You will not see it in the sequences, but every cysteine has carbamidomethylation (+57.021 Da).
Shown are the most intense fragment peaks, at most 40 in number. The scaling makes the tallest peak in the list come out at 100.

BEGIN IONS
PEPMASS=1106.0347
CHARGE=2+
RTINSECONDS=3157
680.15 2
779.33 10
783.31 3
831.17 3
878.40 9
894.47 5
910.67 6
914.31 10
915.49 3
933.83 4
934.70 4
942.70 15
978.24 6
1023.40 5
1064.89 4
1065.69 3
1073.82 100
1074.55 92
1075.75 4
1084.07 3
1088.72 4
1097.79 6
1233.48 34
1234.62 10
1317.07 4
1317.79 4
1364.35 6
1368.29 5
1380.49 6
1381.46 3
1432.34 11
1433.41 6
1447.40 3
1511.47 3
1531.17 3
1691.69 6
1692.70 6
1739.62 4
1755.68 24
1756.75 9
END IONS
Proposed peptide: [-17.0265]-QTDKPFMM[+15.9949]PIEDVFSITGR
Estimated probability: 0.75
Other possibilities: [-17.0265]-QTDKPFM[+15.9949]MPIEDVFSITGR, 0.20
The doubt is over which residue is modified.
Precursor neutral mass: 2210.055 Da
Fragment annotation (best match):
ion	m/z
y6	680.15
y7	779.33
b7	831.17
y15++	878.40
y8	894.47
y16++	942.70
b8	978.24
y9	1023.40
y11	1233.48
y11 13C	1234.62
y12	1380.49
y12 13C	1381.46
b12	1432.34
b12 13C	1433.41
y13	1511.47
y15	1755.68
y15 13C	1756.75

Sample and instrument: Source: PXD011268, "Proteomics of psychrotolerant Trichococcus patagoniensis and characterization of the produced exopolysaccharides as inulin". The specimen is from Trichococcus patagoniensis. Sample conditions: strain: DSM 18806T; material: cells; treatment: growth at 30 °C; extract: French press lysate, in-gel tryptic digest; fraction: gel slice b. Protein cleavage by trypsin. Run on LTQ Orbitrap, fragmented with CID. Low-resolution MS/MS; allow 0.5 m/z on fragment masses.